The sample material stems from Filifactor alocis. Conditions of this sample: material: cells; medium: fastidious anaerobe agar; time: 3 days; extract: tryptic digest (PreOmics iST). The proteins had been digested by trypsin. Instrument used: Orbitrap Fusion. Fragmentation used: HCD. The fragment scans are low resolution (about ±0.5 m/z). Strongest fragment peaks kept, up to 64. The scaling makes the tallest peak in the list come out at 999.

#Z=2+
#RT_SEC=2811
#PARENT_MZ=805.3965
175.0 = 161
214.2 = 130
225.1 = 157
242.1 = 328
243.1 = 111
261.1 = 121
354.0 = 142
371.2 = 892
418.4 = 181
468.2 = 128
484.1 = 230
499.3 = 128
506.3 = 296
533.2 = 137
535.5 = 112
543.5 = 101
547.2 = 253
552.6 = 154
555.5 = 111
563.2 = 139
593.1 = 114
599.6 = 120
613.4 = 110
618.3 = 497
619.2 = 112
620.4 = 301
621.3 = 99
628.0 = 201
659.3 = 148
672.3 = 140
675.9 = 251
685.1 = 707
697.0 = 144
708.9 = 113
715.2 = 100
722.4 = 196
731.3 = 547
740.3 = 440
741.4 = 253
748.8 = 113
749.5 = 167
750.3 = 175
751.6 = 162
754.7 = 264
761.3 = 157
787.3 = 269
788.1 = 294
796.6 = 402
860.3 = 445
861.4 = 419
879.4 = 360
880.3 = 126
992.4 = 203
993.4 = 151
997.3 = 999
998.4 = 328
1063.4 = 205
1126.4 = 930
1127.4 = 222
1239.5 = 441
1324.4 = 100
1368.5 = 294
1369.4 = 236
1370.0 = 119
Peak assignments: 175.0 (y_1), 418.4 (y_3), 547.2 (y_4), 618.3 (y_5), 731.3 (y_6), 860.3 (y_7), 997.3 (y_8), 499.3 (y_8^2), 1126.4 (y_9), 1239.5 (y_10), 620.4 (y_10^2), 1368.5 (y_11), 685.1 (y_11^2), 748.8 (y_12^2), 242.1 (b_2), 371.2 (b_3), 484.1 (b_4), 613.4 (b_5), 750.3 (b_6), 879.4 (b_7), 992.4 (b_8), 1063.4 (b_9), 225.1 (b_2-NH3), 354.0 (b_3-NH3), 214.2 (a_2), 796.6 (prec-H2O^2), 619.2 (y_5+i), 880.3 (b_7+i), 993.4 (b_8+i), 998.4 (y_8+i), 1127.4 (y_9+i), 1369.4 (y_11+i)
Peptide candidates:
#1 LQELEHELAENER (prob. 99%)
PTMs: none
Elemental formula: C67H108N20O26
Error: +2.5 ppm
Intensity explained: 65%
Cleavages seen: 11 of 12
Organism: Filifactor alocis
Neutral mass: 1608.778 Da
Order not fixed by the main ion series: N11-E12